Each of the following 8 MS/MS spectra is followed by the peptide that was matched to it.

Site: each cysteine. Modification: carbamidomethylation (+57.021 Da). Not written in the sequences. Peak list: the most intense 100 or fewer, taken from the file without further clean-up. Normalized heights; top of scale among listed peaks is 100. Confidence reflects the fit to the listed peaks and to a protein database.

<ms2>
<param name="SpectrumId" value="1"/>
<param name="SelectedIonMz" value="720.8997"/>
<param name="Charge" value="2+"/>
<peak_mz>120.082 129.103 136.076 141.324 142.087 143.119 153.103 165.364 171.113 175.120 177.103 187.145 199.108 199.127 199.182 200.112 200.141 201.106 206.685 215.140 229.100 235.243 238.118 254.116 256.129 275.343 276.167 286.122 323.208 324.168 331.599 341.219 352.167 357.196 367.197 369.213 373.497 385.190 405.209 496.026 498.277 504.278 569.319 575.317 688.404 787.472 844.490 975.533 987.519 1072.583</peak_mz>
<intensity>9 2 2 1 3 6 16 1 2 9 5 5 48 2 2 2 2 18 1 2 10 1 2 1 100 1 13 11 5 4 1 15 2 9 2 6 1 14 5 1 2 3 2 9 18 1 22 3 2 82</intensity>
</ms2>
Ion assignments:
- b1, 142.087
- a2, 171.113
- y1, 175.120
- b2, 199.108
- b2 isotope, 200.112
- int PM-CO, 201.106
- int PM, 229.100
- b3-H2O, 238.118
- b3, 256.129
- y2, 276.167
- int PMG, 286.122
- a4, 341.219
- b4, 369.213
- int PMGV, 385.190
- y3, 405.209
- int PMGVI, 498.277
- y4, 504.278
- y5, 575.317
- y6, 688.404
- y7, 787.472
- y8, 844.490
- y9, 975.533
- y10, 1072.583
Proposed sequence: (fo)-LGGIPMGVIAVETR
Conf.: probable, 85%
Bond coverage: 13 of 13; Taxon: Sordaria macrospora

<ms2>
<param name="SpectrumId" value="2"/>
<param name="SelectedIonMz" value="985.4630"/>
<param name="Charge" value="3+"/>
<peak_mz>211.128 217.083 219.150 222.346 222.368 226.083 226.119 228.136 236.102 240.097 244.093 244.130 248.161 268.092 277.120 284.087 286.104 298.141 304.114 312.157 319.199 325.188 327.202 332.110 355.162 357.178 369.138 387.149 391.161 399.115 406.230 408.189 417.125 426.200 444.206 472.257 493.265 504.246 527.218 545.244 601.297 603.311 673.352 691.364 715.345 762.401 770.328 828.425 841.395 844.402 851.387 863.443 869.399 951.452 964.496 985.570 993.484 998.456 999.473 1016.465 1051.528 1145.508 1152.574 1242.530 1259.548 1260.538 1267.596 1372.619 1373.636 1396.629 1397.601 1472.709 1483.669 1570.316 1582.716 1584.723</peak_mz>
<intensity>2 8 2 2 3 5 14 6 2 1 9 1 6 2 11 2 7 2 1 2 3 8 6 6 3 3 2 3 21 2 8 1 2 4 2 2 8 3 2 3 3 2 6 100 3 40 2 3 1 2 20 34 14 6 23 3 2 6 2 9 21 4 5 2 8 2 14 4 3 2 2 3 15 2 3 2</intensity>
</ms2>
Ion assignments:
- int SE, 217.083
- int EN-H2O, 226.083
- int PQ, 226.119
- int QV, 228.136
- int EN, 244.093
- int DK, 244.130
- y2, 248.161
- int FE, 277.120
- b3-H2O, 284.087
- int S(fo)TS-H2O, 286.104
- int S(fo)TS, 304.114
- y3, 319.199
- int PQV, 325.188
- int NIV, 327.202
- int SES(fo), 332.110
- int ENI, 357.178
- int FEN, 391.161
- b4-H2O, 399.115
- y4, 406.230
- b4, 417.125
- b8-H2O++, 426.200
- int PTSSA, 444.206
- int PQVF, 472.257
- y5, 493.265
- int QVFE, 504.246
- b5-H2O, 527.218
- int PQVFE, 601.297
- y7-H2O, 673.352
- y7, 691.364
- int PQVFEN, 715.345
- y8, 762.401
- b7, 770.328
- b15++, 844.402
- b8-H2O, 851.387
- y9, 863.443
- b8, 869.399
- y10, 964.496
- b9-H2O, 998.456
- b9, 1016.465
- y11, 1051.528
- b10, 1145.508
- y12, 1152.574
- b11-NH3, 1242.530
- b11, 1259.548
- y13, 1267.596
- b12, 1372.619
- y14, 1396.629
- y15, 1483.669
- y16, 1582.716
Proposed sequence: EGDDKPQVFENIVSES(fo)TSTTAPTSSATK
Conf.: probable, 85%
Bond coverage: 20 of 27; Taxon: Sordaria macrospora

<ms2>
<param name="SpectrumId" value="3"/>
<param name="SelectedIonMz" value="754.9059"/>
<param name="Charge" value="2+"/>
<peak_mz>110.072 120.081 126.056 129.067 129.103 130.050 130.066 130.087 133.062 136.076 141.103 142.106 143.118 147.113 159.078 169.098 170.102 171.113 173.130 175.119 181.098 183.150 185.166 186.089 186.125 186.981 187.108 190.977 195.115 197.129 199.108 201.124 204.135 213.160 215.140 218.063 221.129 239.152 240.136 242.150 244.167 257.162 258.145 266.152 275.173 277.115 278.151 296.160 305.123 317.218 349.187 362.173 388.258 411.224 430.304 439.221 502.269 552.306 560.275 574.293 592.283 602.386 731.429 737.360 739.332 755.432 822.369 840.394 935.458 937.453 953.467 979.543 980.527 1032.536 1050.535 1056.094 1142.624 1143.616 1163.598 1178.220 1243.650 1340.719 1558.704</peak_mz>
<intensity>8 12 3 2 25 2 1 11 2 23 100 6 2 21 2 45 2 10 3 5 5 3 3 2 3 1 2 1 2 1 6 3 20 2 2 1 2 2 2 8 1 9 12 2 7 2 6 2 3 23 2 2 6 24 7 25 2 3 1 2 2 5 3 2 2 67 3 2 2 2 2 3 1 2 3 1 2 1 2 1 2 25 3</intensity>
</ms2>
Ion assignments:
- imm(F), 120.081
- y1-H2O, 129.103
- y1-NH3, 130.087
- imm(Y), 136.076
- a2, 141.103
- a2 isotope, 142.106
- y1, 147.113
- b2, 169.098
- b2 isotope, 170.102
- int PT-CO, 171.113
- int PT-H2O, 181.098
- int PP, 195.115
- int TI-H2O, 197.129
- int PT, 199.108
- int TI, 215.140
- int IQ, 242.150
- y2-H2O, 257.162
- y2-NH3, 258.145
- b3, 266.152
- y2, 275.173
- int PPT-H2O, 278.151
- int PPT, 296.160
- b4-H2O, 349.187
- int PTY, 362.173
- y3, 388.258
- int PPTYT, 560.275
- y5, 602.386
- y6, 731.429
- int PTYTFE, 739.332
- y8, 979.543
- y9, 1142.624
- y10, 1243.650
- y11, 1340.719
Proposed sequence: APPTYTFETIIQK
Conf.: secure, 99%
Bond coverage: 9 of 12; Taxon: Sordaria macrospora

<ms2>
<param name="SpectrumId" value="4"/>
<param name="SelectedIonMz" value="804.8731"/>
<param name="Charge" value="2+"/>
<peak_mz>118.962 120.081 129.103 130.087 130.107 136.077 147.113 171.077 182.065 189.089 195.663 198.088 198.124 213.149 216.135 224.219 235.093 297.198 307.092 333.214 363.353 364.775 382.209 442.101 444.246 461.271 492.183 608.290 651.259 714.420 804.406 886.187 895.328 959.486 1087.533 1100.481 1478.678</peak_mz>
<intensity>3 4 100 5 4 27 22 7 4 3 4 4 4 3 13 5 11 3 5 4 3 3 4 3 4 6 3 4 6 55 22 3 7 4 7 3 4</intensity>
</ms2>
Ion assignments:
- y1-H2O, 129.103
- y1-NH3, 130.087
- y1-H2O isotope, 130.107
- imm(Y), 136.077
- y1, 147.113
- int SK-H2O, 198.124
- int SK, 216.135
- b2, 307.092
- y3, 333.214
- int PGVQ, 382.209
- y4-NH3, 444.246
- y4, 461.271
- b5, 651.259
- y7, 714.420
- b7, 895.328
- y10, 1087.533
Proposed sequence: (fo)-DYSKEEDPGVQSVK
Conf.: probable, 85%
Bond coverage: 7 of 13; Taxon: Sordaria macrospora

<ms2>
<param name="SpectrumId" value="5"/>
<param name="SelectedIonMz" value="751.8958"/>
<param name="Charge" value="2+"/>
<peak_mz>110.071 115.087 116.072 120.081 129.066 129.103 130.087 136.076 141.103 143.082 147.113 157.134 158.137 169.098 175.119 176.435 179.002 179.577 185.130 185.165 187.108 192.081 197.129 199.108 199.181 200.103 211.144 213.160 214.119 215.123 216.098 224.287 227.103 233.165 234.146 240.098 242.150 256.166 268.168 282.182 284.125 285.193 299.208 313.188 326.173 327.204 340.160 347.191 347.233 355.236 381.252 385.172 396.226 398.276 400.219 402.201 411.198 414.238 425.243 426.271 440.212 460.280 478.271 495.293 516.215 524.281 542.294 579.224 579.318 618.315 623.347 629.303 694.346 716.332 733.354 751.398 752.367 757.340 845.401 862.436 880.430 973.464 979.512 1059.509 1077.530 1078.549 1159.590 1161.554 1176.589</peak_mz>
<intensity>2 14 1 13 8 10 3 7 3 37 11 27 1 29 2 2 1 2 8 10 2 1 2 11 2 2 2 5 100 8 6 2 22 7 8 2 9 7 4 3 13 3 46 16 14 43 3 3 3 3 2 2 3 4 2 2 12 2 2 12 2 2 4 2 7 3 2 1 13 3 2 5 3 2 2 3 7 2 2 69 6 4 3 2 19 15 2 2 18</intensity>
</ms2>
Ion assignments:
- a2, 115.087
- y1-H2O, 129.103
- y1-NH3, 130.087
- int PA-CO, 141.103
- b2, 143.082
- y1, 147.113
- int AI-CO, 157.134
- int AI-CO isotope, 158.137
- int PA, 169.098
- int AI, 185.130
- int IV-CO, 185.165
- int VS, 187.108
- int IV, 213.160
- b3, 214.119
- b3 isotope, 215.123
- int SQ, 216.098
- y2, 234.146
- int AAI, 256.166
- int PAD, 284.125
- a4, 299.208
- b4, 327.204
- y3, 347.233
- int AAIV, 355.236
- int PADT, 385.172
- a5, 398.276
- b5, 426.271
- y4, 478.271
- b6-H2O, 495.293
- int PADTM, 516.215
- y5, 579.318
- b7-H2O, 623.347
- int PADTML, 629.303
- y6, 694.346
- y8, 862.436
- y9-NH3, 973.464
- y10-H2O, 1059.509
- y10, 1077.530
- y11, 1176.589
Proposed sequence: AAAIVSQPADTMLSK
Conf.: secure, 99%
Bond coverage: 11 of 14

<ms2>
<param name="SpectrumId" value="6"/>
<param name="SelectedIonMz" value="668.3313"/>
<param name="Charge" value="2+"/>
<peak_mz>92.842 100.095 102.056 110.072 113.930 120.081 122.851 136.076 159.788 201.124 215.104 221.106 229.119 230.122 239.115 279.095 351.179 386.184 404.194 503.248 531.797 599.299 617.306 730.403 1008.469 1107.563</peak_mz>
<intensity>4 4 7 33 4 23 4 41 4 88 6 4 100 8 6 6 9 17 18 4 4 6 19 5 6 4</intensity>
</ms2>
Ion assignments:
- imm(E), 102.056
- imm(H), 110.072
- imm(F), 120.081
- imm(Y), 136.076
- a2, 201.124
- int VD, 215.104
- int HT-H2O, 221.106
- b2, 229.119
- b2 isotope, 230.122
- int HT, 239.115
- int GGVH, 351.179
- y3-H2O, 386.184
- y3, 404.194
- y6-H2O, 599.299
- y6, 617.306
- y7, 730.403
- y9, 1008.469
- y10, 1107.563
Proposed sequence: VEVDYLGGVHTF
Conf.: probable, 85%
Bond coverage: 5 of 11; Taxon: Sordaria macrospora

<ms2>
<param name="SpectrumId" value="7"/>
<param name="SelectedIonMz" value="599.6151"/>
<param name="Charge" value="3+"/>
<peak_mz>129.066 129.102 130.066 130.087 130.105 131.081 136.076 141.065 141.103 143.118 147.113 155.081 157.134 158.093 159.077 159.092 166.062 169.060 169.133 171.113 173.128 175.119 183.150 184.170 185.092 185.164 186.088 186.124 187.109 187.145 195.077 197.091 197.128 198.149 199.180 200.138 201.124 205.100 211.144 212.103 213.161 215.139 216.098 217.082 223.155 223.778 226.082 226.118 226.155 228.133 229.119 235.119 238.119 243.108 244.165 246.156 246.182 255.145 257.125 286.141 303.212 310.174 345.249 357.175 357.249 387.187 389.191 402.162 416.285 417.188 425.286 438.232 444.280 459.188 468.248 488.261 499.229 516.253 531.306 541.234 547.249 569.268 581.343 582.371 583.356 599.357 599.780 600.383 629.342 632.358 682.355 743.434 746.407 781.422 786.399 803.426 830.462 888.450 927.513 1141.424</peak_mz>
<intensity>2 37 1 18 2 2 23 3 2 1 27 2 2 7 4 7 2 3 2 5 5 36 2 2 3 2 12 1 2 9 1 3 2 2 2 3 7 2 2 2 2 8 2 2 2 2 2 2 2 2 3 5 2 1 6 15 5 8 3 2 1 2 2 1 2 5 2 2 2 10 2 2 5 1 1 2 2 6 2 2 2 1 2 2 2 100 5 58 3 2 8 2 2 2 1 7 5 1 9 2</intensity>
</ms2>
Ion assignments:
- y1-H2O, 129.102
- y1-NH3, 130.087
- y1-H2O isotope, 130.105
- y1, 147.113
- a2, 158.093
- b2-NH3, 169.060
- y3++, 173.128
- b2, 186.088
- y2, 246.182
- b3, 257.125
- int DAV, 286.141
- y3, 345.249
- int TDAV, 387.187
- int NTDA, 402.162
- y4, 416.285
- b5, 499.229
- y5, 531.306
- y6, 632.358
- y7, 746.407
- y8-NH3, 786.399
- y8, 803.426
Proposed sequence: ANANQTDMFGNTDAVVK isolated at M+1
Conf.: secure, 99%
Bond coverage: 11 of 16; Taxon: Sordaria macrospora

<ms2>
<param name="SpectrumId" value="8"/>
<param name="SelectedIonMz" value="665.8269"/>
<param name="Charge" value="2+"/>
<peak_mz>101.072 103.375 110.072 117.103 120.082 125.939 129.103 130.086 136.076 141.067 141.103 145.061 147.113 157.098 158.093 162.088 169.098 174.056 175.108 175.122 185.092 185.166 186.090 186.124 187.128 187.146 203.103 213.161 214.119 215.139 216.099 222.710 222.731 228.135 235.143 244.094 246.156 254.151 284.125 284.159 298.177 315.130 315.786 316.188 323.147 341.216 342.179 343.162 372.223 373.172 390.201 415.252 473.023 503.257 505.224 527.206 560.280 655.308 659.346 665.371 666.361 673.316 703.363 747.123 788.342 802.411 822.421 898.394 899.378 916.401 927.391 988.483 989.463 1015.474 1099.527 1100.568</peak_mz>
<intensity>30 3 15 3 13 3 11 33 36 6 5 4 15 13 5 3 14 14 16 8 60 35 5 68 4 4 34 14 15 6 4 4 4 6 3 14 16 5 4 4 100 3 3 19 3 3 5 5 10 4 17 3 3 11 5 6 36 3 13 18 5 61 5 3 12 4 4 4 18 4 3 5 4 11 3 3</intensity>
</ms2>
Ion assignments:
- imm(Q), 101.072
- y1-H2O, 129.103
- y1-NH3, 130.086
- int PA-CO, 141.103
- y1, 147.113
- int PA, 169.098
- a2, 175.108
- b2-H2O, 185.092
- int LV-CO, 185.166
- int TL-CO, 187.146
- b2, 203.103
- int LV, 213.161
- int TL, 215.139
- int QD-CO, 216.099
- int VQ, 228.135
- int QD, 244.094
- int DPA, 284.125
- b3-H2O, 298.177
- b3, 316.188
- int LVQ, 341.216
- int VQD, 343.162
- y3-NH3, 373.172
- y3, 390.201
- b4, 415.252
- y4, 505.224
- y6-H2O, 655.308
- y6, 673.316
- y7, 788.342
- y8-H2O, 898.394
- y8-NH3, 899.378
- y8, 916.401
- y9, 1015.474
Proposed sequence: TTLVQDPADNEK
Conf.: secure, 99%
Bond coverage: 8 of 11; Taxon: Sordaria macrospora

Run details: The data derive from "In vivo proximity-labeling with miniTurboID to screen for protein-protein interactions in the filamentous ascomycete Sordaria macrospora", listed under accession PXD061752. Species sampled: Sordaria macrospora. Proximity labeling (BioID) with a smaller miniTurboID biotin ligase was tested in the filamentous fungus Sordaria macrospora, using the STRIPAK interactor SCI1 as bait. Strains expressing SCI1-TurboID, SCI1-miniTurboID (complementing a sci1 deletion) or free TurboID (control) were grown in three biological replicates, and biotinylated proteins were enriched and identified by label-free LC-MS. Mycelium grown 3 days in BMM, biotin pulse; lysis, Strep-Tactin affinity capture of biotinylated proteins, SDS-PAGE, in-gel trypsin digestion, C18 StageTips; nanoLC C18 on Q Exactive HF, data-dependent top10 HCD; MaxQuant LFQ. Proteins were proteolysed with trypsin. Instrument | Q Exactive HF. Processing: isotope clusters collapsed and converted to charge 1; other peaks left as measured.